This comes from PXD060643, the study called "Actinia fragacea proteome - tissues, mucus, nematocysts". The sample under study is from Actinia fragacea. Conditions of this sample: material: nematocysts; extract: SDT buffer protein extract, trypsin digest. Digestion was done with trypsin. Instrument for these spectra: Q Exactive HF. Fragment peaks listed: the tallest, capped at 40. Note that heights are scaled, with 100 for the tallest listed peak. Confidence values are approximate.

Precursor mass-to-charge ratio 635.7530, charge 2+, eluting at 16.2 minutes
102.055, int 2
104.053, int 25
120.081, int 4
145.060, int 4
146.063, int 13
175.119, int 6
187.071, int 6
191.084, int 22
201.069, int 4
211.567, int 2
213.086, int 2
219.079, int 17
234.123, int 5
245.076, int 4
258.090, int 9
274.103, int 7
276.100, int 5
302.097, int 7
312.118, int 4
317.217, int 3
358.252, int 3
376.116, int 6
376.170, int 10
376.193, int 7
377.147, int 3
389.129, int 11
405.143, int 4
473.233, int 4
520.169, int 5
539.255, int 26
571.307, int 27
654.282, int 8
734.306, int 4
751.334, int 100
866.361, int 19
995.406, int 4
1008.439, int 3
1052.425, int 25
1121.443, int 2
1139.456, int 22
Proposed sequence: MSGEDPDYSNR (0.99)
Mods: none
Chemical formula: C50H75N15O22S
Cleavages seen: 9 of 10
Measured neutral mass: 1269.491 Da
Assignments: E immonium = 102.055, M immonium = 104.053, int(SG) = 145.060, y1 = 175.119, int(GE) = 187.071, a2 = 191.084, b2-H2O = 201.069, int(DP) = 213.086, b2 = 219.079, int(ED) = 245.076, b3-H2O = 258.090, int(SGE) = 274.103, b3 = 276.100, int(GED) = 302.097, y6(2+) = 376.170, y3 = 376.193, a4 = 377.147, int(SGED) = 389.129, b4 = 405.143, b5 = 520.169, y4 = 539.255, y5 = 654.282, y6-NH3 = 734.306, y6 = 751.334, y7 = 866.361, y8 = 995.406, y9 = 1052.425, y10-H2O = 1121.443, y10 = 1139.456